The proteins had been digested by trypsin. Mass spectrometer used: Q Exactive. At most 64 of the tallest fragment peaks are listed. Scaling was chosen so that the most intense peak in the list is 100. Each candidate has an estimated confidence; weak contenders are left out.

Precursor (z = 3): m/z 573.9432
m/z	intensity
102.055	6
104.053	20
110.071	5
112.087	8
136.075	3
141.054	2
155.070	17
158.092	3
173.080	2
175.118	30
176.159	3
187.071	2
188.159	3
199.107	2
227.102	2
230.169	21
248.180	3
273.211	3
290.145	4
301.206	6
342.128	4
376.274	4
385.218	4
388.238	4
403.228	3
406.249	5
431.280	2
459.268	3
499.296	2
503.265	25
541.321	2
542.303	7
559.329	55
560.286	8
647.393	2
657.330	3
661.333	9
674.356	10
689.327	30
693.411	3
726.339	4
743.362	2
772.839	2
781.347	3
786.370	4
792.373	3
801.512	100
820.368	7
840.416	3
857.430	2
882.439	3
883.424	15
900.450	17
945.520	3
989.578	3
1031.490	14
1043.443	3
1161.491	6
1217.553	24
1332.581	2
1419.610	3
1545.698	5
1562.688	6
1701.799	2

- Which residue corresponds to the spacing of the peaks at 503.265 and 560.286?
  Delta = 57.021; match: glycine (G) (residue mass 57.021).

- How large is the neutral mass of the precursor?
  That works out to 1718.808 Da: (m/z − 1.00728) × 3.

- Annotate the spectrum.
  175.118 = y1 +R; 290.145 = y2 +D; 559.329 = y4 +LR; 674.356 = y5 +D; 900.450 = y7 +PE; 1031.490 = y8 +M; 1217.553 = y10 +GE; 1332.581 = y11 +N[Deamidated]; 1419.610 = y12 +S; 301.206 = b1 +[TMT6plex]-A; 388.238 = b2 +S; 503.265 = b3 +N[Deamidated]; 560.286 = b4 +G; 689.327 = b5 +E; 820.368 = b6 +M; 1161.491 = b9 +PED; 1545.698 = b12 +LRD; 158.092 = y1-17; 541.321 = y4-18; 542.303 = y4-17; 657.330 = y5-17; 786.370 = y6-17; 882.439 = y7-18; 883.424 = y7-17; 273.211 = a1; 661.333 = a5; 792.373 = a6; 187.071 = GE internal; 199.107 = PE-28 internal; 227.102 = PE internal; 342.128 = PED internal; 385.218 = DLR internal; 726.339 = PEDLRD internal; 102.055 = immonium E; 104.053 = immonium M; 112.087 = immonium R-17; 230.169 = tag ion

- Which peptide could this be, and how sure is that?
  [TMT6plex]-ASN[Deamidated]GEMPEDLRDR
Confidence in the match: near certain, 99%
Also possible: none found

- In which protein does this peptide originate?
  VWFA domain-containing protein (NEMVEDRAFT_v1g207953, A7S7E3), residues 2924 to 2936.

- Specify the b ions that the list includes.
  b1, b2, b3, b4, b5, b6, b9 and b12.

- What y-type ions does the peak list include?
  y1, y2, y4, y5, y7, y8, y10, y11 and y12.